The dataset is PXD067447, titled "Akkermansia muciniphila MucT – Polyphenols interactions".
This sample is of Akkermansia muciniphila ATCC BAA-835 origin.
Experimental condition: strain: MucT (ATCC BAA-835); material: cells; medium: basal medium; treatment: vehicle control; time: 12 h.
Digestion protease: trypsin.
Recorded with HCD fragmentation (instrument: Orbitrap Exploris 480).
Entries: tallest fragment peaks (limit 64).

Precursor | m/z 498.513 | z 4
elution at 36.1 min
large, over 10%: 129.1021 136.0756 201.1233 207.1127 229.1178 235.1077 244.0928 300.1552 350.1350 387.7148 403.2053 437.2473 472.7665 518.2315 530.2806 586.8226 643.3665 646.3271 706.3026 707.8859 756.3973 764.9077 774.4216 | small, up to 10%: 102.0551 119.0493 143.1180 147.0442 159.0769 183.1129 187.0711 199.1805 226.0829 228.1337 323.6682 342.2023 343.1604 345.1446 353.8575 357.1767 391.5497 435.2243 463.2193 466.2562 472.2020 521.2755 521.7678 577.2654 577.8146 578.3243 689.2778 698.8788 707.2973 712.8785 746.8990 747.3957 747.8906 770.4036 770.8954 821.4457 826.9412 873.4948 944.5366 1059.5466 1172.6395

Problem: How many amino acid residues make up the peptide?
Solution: 18 residues.

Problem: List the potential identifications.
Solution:
1) YADLNELLDAVKKDNGGR [99%]

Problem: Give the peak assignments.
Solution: 403.2053 = y4 | 518.2315 = y5 | 646.3271 = y6 | 323.6682 = y6 2+ | 774.4216 = y7 | 387.7148 = y7 2+ | 873.4948 = y8 | 437.2473 = y8 2+ | 472.7665 = y9 2+ | 1059.5466 = y10 | 530.2806 = y10 2+ | 353.8575 = y10 3+ | 1172.6395 = y11 | 586.8226 = y11 2+ | 391.5497 = y11 3+ | 643.3665 = y12 2+ | 707.8859 = y13 2+ | 764.9077 = y14 2+ | 821.4457 = y15 2+ | 235.1077 = b2 | 350.1350 = b3 | 463.2193 = b4 | 577.2654 = b5 | 706.3026 = b6 | 521.2755 = y10-H2O 2+ | 521.7678 = y10-NH3 2+ | 577.8146 = y11-H2O 2+ | 698.8788 = y13-H2O 2+ | 689.2778 = b6-NH3 | 207.1127 = a2 | 435.2243 = a4 | 159.0769 = internal AD-CO | 187.0711 = internal AD | 201.1233 = internal DL-CO | 226.0829 = internal NE-H2O | 228.1337 = internal LN | 229.1178 = internal DL | 244.0928 = internal NE | 300.1552 = internal ADL | 342.2023 = internal LLD | 343.1604 = internal DLN | 357.1767 = internal LNE | 472.2020 = internal DLNE | 102.0551 = E immonium | 136.0756 = Y immonium

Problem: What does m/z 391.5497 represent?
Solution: m/z 391.5497 is due to y11 3+, that is, the last 11 residues (LDAVKKDNGGR), charge 3+.

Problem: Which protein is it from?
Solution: Alcohol dehydrogenase zinc-binding domain protein (Amuc_2116, B2UPP7), residues 235 to 252.

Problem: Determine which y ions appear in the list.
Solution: y4, y5, y6, y7, y8, y9, y10, y11, y12, y13, y14 and y15.

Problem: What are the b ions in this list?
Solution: b2, b3, b4, b5 and b6.